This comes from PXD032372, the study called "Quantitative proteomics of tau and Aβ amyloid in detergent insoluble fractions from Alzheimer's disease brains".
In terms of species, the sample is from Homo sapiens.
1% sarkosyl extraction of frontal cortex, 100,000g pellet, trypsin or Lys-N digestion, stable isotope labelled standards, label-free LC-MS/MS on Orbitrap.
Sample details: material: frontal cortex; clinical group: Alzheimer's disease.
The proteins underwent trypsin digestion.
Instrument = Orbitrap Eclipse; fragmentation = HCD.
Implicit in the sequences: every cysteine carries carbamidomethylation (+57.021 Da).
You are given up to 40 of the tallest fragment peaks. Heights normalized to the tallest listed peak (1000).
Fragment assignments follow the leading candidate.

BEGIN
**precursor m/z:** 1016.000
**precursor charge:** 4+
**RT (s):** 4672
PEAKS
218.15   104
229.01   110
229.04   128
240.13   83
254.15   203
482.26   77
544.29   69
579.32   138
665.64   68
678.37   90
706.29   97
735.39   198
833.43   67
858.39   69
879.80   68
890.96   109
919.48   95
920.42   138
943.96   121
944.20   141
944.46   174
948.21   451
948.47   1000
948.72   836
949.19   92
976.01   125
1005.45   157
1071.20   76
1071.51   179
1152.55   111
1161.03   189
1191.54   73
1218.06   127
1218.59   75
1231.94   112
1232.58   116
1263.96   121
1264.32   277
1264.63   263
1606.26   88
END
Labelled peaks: 218.15 = y2+ | 706.29 = y6+ | 920.42 = y8+ | 1005.45 = y19++ | 1161.03 = y22++ | 1218.06 = y23++ | 1606.26 = y30++ | 1263.96 = y36+++ | 948.21 = y36++++ | 919.48 = b18++ | 254.15 = b3-H2O+ | 948.47 = y36++++ 13C | 948.72 = y36++++ 13C2
Peptide call: GTLPPAALEPQTTVIHNPVDGIKESSDSANTTIEDEDAK (60%) / another sequence or form (40%)
Observed mass: 4059.971 Da